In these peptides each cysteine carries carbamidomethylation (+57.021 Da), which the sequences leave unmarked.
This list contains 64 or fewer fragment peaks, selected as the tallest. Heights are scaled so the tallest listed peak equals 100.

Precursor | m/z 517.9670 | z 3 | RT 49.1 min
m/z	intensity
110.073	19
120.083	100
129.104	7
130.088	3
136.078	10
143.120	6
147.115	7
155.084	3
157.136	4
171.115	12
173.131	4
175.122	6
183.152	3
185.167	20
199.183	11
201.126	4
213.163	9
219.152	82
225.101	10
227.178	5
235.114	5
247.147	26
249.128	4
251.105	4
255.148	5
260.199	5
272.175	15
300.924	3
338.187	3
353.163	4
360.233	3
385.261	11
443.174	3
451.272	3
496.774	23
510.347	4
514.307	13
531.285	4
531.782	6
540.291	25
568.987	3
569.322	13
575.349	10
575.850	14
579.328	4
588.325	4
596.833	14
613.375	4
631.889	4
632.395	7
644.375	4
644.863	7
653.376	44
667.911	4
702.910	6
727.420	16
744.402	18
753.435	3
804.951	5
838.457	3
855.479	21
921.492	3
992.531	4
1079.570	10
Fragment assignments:
110.073 → imm H
120.083 → imm F
173.131 → LS-CO internal
175.122 → y1
185.167 → VL-CO internal
199.183 → LL-CO internal
201.126 → LS internal
213.163 → VL internal
219.152 → a2
225.101 → SH internal
227.178 → LL internal
247.147 → b2
255.148 → y2-NH3
272.175 → y2
338.187 → LSH internal
353.163 → SHQ internal
360.233 → b3
385.261 → y3
451.272 → LLSH internal
496.774 → y8++
514.307 → y4
531.285 → y9-H2O++
531.782 → y9-NH3++
540.291 → y9++
588.325 → y10-NH3++
596.833 → y10++
613.375 → y5
644.375 → y11-H2O++
644.863 → y11-NH3++
653.376 → y11++
702.910 → y12++
727.420 → y6
838.457 → y7-NH3
855.479 → y7
992.531 → y8
1079.570 → y9
Top candidate: FVLLSHQNVELPR (confident)
Modified residues: none | Formula: C71H114N20O19 | Precursor mass error: +14.3 ppm | Bonds covered: 12 of 12 | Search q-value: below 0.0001 | Residues the ladder does not order: none

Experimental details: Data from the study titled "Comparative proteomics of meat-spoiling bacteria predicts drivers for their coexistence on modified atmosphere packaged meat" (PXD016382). Conditions of this sample: material: bacterial cells; medium: meat simulation medium; time: exponential growth phase. The proteins were cleaved with trypsin. The instrument was Q Exactive HF-X, and the fragmentation method was HCD.